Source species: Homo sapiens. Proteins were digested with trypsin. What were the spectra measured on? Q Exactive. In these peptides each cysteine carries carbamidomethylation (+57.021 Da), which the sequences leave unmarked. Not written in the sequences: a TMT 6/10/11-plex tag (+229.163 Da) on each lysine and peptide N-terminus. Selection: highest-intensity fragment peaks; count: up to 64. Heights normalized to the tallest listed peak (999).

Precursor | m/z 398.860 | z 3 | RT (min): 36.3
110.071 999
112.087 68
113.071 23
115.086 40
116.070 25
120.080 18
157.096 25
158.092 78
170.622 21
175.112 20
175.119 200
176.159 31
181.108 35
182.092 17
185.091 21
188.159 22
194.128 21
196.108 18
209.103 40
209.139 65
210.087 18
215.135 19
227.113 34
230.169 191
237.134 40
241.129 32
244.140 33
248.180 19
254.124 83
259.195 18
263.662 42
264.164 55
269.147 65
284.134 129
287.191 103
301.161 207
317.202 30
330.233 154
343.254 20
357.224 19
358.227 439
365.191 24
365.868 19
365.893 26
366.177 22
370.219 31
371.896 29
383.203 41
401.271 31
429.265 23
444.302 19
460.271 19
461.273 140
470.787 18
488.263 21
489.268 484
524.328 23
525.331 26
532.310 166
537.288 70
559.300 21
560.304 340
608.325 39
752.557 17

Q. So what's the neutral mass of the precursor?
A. The neutral mass is 1193.558 Da, from (m/z − 1.00728) × 3.

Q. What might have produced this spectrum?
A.
  GAMAHVGS(ph)R | confident

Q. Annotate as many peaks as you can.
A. 175.119 = y1 | 287.191 = b1 | 358.227 = b2 | 489.268 = b3 | 560.304 = b4 | 158.092 = y1-NH3 | 244.140 = y2-H3PO4 | 301.161 = y3-H3PO4 | 537.288 = y5-H3PO4 | 269.147 = y5-H3PO4²⁺ | 608.325 = y6-H3PO4 | 259.195 = a1 | 330.233 = a2 | 461.273 = a3 | 532.310 = a4 | 157.096 = internal VG | 181.108 = internal AH-CO | 209.103 = internal AH | 209.139 = internal HV-CO | 237.134 = internal HV | 365.191 = internal AHVG | 110.071 = imm. H | 112.087 = imm. R-NH3 | 230.169 = whole tag

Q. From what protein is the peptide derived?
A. Isoform 1 of ADP-ribosylation factor-like protein 6-interacting protein 4 (ARL6IP4, Q66PJ3-1), residues 183 to 191; it is shared, with other genes numbering 4.

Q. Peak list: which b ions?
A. b1, b2, b3 and b4.

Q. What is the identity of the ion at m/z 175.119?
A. Peak at m/z 175.119, assigned y1: the last residue (R), charge 1+.

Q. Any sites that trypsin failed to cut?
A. Zero.